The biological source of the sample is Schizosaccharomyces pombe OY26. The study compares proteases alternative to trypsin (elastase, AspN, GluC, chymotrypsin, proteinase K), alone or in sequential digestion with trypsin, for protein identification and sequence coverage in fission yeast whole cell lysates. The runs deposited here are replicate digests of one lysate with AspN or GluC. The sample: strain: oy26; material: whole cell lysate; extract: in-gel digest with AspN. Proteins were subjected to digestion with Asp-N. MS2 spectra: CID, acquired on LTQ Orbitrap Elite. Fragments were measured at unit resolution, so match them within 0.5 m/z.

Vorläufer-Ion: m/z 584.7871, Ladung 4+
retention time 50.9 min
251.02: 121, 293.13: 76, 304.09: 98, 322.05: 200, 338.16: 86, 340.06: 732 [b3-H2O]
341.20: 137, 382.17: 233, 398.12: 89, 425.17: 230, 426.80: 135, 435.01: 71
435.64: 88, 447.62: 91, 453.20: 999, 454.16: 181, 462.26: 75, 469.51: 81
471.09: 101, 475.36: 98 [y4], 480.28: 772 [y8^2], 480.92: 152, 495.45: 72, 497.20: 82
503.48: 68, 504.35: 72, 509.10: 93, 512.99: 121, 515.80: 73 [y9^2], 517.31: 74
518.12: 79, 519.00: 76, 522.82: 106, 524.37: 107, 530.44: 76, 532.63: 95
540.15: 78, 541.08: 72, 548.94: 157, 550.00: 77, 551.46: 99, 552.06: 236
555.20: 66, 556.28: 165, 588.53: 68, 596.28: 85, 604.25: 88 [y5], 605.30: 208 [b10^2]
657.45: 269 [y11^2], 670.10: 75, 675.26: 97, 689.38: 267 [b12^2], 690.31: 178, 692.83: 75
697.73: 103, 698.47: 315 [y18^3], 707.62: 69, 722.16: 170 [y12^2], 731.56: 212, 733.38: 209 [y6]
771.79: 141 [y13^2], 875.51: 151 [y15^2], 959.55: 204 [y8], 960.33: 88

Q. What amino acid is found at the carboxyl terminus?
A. Alanine (A).

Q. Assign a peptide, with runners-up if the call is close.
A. DQNTKHAVEWPAPEEETRKA 99%

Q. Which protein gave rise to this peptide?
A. Probable metalloprotease arx1 (arx1, O60180), residues 219 to 238.

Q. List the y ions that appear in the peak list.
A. y4, y5, y6, y8, y9, y11, y12, y13, y15 and y18.

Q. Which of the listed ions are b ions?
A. b10 and b12.

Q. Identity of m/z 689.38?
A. For m/z 689.38, the assignment is b12^2: the first 12 residues (DQNTKHAVEWPA), charge 2+.